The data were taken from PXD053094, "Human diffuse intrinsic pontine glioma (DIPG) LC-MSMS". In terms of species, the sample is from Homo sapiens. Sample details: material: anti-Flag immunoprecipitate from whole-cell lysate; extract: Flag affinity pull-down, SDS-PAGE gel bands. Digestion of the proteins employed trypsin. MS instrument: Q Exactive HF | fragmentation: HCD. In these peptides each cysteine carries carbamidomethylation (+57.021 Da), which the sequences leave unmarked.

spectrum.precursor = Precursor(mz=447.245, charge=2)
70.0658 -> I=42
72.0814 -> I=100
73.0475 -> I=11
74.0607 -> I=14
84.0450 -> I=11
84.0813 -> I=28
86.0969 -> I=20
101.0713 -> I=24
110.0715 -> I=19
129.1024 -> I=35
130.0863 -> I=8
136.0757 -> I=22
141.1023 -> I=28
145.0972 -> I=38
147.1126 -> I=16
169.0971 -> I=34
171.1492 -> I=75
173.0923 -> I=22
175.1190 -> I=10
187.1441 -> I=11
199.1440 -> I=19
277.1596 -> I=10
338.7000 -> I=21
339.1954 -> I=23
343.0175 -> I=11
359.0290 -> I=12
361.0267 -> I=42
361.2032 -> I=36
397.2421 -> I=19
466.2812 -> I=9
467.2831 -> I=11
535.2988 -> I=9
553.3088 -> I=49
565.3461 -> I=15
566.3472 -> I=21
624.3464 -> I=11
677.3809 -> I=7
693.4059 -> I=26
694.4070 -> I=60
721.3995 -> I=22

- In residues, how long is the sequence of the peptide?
  Length: 9 residues.

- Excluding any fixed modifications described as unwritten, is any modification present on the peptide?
  No, none.

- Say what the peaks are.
  147.1126: y1+ +K | 553.3088: y5+ | 277.1596: y5++ | 624.3464: y6+ +A | 721.3995: y7+ +P | 361.2032: y7++ | 173.0923: b2+ +TA | 129.1024: y1-H2O+ | 130.0863: y1-NH3+ | 535.2988: y5-H2O+ | 74.0607: a1+ | 145.0972: a2+ | 70.0658: imm. P | 84.0813: imm. K-NH3 | 110.0715: imm. H

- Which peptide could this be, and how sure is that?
  #1 TAPAPTAHK	0.99